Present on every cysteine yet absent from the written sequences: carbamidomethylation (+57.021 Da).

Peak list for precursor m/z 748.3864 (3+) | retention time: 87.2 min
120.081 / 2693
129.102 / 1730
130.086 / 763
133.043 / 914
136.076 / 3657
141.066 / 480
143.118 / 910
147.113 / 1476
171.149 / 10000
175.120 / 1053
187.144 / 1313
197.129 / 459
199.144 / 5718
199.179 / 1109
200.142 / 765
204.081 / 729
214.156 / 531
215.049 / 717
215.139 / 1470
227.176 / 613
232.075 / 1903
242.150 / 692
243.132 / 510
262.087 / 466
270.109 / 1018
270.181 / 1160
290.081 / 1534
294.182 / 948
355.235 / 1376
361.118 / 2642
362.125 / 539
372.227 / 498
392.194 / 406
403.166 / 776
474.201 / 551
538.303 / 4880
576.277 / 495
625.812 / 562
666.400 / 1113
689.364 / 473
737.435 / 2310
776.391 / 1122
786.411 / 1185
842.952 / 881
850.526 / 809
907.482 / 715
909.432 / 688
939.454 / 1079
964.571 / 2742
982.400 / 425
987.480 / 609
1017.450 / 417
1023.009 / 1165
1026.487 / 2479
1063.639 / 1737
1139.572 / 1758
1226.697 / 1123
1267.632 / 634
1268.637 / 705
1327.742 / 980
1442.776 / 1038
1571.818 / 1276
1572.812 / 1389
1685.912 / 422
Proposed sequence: VVACEIEDTYVNIAKPFFK (99%)
Modified residues: only the fixed ones
Molecular formula: C104H159N23O30S
Theoretical neutral mass: 2242.1344 Da
Precursor error: +1.3 ppm
Explained intensity: 74%
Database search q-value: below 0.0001
From protein: Catechol-O-methyltransferase domain containing 1 (comtd1, A0A8C4GUG2)
Position in protein: 113-131
Species: Dicentrarchus labrax
Order not shown by the fragments: P16-F17
Labelled peaks:
120.081 / 2693 = F immonium
129.102 / 1730 = y1-18
130.086 / 763 = y1-17
133.043 / 914 = C(cam) immonium
136.076 / 3657 = Y immonium
141.066 / 480 = ?
143.118 / 910 = ?
147.113 / 1476 = y1
171.149 / 10000 = a2
175.120 / 1053 = ?
187.144 / 1313 = ?
197.129 / 459 = ?
199.144 / 5718 = b2
199.179 / 1109 = ?
200.142 / 765 = int. AK
204.081 / 729 = int. AC-28
214.156 / 531 = ?
215.049 / 717 = ?
215.139 / 1470 = int. EI-28
227.176 / 613 = ?
232.075 / 1903 = int. AC
242.150 / 692 = ?
243.132 / 510 = int. EI
262.087 / 466 = int. CE-28
270.109 / 1018 = ?
270.181 / 1160 = b3
290.081 / 1534 = int. CE
294.182 / 948 = y2
355.235 / 1376 = ?
361.118 / 2642 = int. ACE
362.125 / 539 = ?
372.227 / 498 = ?
392.194 / 406 = ?
403.166 / 776 = int. CEI
474.201 / 551 = int. ACEI
538.303 / 4880 = y4
576.277 / 495 = ?
625.812 / 562 = ?
666.400 / 1113 = y5
689.364 / 473 = ?
737.435 / 2310 = y6
776.391 / 1122 = ?
786.411 / 1185 = y13(2+)
842.952 / 881 = y14(2+)
850.526 / 809 = y7
907.482 / 715 = y15(2+)
909.432 / 688 = ?
939.454 / 1079 = ?
964.571 / 2742 = y8
982.400 / 425 = ?
987.480 / 609 = y16(2+)
1017.450 / 417 = b9
1023.009 / 1165 = y17(2+)
1026.487 / 2479 = ?
1063.639 / 1737 = y9
1139.572 / 1758 = ?
1226.697 / 1123 = y10
1267.632 / 634 = ?
1268.637 / 705 = ?
1327.742 / 980 = y11
1442.776 / 1038 = y12
1571.818 / 1276 = y13
1572.812 / 1389 = y13 M+1
1685.912 / 422 = ?
Likely co-fragmented peptide: ILQLSYSLNSEAR (2+, m/z 747.40): 175.120 = y1; 227.176 = b2; 355.235 = b3; 576.277 = y5; 689.364 = y6; 776.391 = y7; 939.454 = y8; 1026.487 = y9; 1139.572 = y10; 1267.632 = y11

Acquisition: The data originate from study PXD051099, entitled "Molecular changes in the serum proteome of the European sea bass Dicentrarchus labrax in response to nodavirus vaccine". Species of origin: Dicentrarchus labrax. Sample details: material: blood serum. The protease here was trypsin. Which instrument? Orbitrap Exploris 480.